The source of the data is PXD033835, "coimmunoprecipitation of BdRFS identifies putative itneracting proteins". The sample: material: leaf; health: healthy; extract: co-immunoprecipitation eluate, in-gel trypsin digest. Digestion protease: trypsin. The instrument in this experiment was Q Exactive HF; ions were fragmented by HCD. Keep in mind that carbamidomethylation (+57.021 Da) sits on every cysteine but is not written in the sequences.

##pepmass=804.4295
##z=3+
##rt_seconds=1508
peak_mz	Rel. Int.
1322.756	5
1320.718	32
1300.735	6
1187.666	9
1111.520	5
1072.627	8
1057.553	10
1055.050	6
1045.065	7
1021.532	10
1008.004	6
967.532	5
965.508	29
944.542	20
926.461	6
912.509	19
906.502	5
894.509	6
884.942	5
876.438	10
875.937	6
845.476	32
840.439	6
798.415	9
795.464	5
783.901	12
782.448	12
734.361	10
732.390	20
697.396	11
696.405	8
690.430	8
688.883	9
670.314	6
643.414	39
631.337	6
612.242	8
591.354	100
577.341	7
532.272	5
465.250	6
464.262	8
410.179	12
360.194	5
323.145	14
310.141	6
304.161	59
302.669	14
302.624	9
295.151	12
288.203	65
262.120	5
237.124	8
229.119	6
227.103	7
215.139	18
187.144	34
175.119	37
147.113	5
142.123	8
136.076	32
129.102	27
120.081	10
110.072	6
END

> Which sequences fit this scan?
- AGGHSSDGKQSVLDKVITVLDER (99%)

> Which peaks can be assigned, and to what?
mz,ion
304.16,y2
175.12,y1
845.48,y7
732.39,y6
944.54,y8
323.15,b4
295.15,a4
783.90,b16^2
410.18,b5
734.36,b15^2
798.42,prec-H2O^3
1187.67,y10
464.26,y8-NH3^2
1072.63,y9
612.24,b7
1045.07,y19^2
631.34,y5
670.31,b14^2
1300.74,y11
110.07,immonium H
840.44,b17^2
532.27,y4
1111.52,b12

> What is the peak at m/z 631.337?
The ion y5 gives the peak at m/z 631.337; it corresponds to the last 5 residues (VLDER), charge 1+.

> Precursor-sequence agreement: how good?
Theoretical m/z 804.4223; mass error +8.9 ppm.